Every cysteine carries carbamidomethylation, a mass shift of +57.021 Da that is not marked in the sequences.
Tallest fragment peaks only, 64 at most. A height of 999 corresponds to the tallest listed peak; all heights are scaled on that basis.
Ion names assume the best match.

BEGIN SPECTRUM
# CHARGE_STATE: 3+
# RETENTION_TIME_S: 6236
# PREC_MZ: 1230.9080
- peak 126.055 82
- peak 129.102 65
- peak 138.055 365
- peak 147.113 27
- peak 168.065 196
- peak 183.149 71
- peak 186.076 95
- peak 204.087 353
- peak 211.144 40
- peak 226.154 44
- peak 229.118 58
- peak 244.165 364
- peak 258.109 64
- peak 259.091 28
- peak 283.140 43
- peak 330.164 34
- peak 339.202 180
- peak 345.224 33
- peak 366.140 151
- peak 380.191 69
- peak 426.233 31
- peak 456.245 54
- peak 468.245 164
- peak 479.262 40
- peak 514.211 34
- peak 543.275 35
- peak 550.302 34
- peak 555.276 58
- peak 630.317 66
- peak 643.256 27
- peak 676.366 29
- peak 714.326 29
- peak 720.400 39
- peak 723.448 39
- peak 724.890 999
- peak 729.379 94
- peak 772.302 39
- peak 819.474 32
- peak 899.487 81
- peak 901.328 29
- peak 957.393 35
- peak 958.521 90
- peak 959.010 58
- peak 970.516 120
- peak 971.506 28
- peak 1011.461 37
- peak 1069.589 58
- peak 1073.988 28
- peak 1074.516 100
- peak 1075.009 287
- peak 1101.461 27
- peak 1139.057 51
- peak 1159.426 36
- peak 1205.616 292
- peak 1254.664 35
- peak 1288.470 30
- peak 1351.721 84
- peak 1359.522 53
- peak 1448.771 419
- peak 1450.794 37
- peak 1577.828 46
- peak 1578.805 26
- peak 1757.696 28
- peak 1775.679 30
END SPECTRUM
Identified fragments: 724.890 y15++, 1448.771 y15+, 244.165 y2+, 339.202 internal-PLQ, 468.245 internal-PLQE, 970.516 y10+, 729.379 y7+, 958.521 y19++, 1351.721 y14+, 899.487 y9+, 183.149 internal-PL-CO, 380.191 internal-PPGQ, 630.317 y6+, 129.102 y1-H2O+, 258.109 internal-QE, 1069.589 y11+, 229.118 b2+, 456.245 y4+, 1359.522 b12+, 1577.828 y16+, 226.154 y2-H2O+, 283.140 internal-PGQ, 211.144 internal-PL, 479.262 internal-PPGQV, 1254.664 y13+, 543.275 y5+, 330.164 b3+, 514.211 internal-PGTEE, 426.233 internal-SPLQ, 1775.679 b16+, 714.326 b7+, 676.366 y14++, 1757.696 b16-H2O+, 259.091 internal-EE, 147.113 y1+, 643.256 internal-PGTEEE, 1101.461 b10+
Putative peptide: VETPGTEEEEEEEEASPLQEPPGQVAGIVSSPDPK
Match probability: 0.99
PTMs: none; Monoisotopic mass: 3689.6956 Da; Explained intensity: 59%; Cleavages seen: 19 of 34; Taxon: Mus musculus; Precursor neutral mass: 3689.702 Da; Order taken from the database: V1-E2, P4-E7, E13-S16, P17-Q19, G23-Q24, G27-I28, P32-D33

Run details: The sample under study is from Mus musculus. Sample details: genotype: wild type; material: kidney; extract: integral membrane fraction (carbonate-extracted); time: adult. The enzyme used for digestion was trypsin.